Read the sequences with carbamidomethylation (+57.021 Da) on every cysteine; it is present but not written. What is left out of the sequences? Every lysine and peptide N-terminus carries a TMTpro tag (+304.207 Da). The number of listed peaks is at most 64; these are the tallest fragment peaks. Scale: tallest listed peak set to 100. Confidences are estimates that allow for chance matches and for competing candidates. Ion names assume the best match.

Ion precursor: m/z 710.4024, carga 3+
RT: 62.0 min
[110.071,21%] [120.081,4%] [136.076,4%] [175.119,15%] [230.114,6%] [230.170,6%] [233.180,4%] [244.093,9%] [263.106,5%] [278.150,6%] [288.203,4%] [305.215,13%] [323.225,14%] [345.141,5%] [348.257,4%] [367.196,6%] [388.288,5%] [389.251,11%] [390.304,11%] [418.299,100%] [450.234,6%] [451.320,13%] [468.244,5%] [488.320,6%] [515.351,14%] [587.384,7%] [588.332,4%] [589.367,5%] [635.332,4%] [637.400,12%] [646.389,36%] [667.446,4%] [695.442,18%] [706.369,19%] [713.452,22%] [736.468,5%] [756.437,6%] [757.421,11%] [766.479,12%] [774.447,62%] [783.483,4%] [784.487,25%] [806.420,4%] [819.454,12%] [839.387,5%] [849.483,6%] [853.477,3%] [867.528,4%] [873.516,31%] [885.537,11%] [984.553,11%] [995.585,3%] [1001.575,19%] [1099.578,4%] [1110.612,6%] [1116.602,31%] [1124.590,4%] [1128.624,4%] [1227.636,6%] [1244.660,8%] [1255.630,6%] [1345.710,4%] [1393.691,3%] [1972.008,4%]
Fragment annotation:
- 175.119: y1+ +R
- 288.203: y2+ +I
- 389.251: y3+ +T
- 488.320: y4+ +V
- 589.367: y5+ +T
- 646.389: y6+ +G
- 774.447: y7+ +Q
- 873.516: y8+ +V
- 1001.575: y9+ +Q
- 1116.602: y10+ +D
- 1244.660: y11+ +Q
- 1345.710: y12+ +T
- 418.299: b1+ +L
- 515.351: b2+ +P
- 713.452: b4+ +PT
- 784.487: b5+ +A
- 885.537: b6+ +T
- 1128.624: b8+ +QD
- 756.437: y7-H2O+
- 757.421: y7-NH3+
- 984.553: y9-NH3+
- 1099.578: y10-NH3+
- 1227.636: y11-NH3+
- 695.442: b4-H2O+
- 766.479: b5-H2O+
- 867.528: b6-H2O+
- 995.585: b7-H2O+
- 1110.612: b8-H2O+
- 390.304: a1+
- 230.114: internal-TQ
- 244.093: internal-QD
- 345.141: internal-TQD
- 367.196: internal-PPTA
- 468.244: internal-PPTAT
- 305.215: cleaved tag
Possible peptides:
1. LPPTATQDQVQGTVTIR - 99%
Calculated monoisotopic mass: 2128.1813 Da
Precursor error: +1.9 ppm
Explained intensity: 73%
Bonds covered: 15 of 16
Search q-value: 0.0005
Protein match: Immunoglobulin superfamily member 11 (Igsf11, Q5U2P2)
Species: Rattus norvegicus
Observed mass: 2128.185 Da

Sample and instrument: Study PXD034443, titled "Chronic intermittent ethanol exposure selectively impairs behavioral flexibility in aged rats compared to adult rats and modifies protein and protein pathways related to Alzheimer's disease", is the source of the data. Organism(s): Rattus norvegicus. Experimental condition: material: hippocampus; time: aged (70 weeks old at start); tmt mix: ethanol gavage and water gavage rats; fraction: 1. Digest: trypsin. Mass spectrometer used: Q Exactive HF.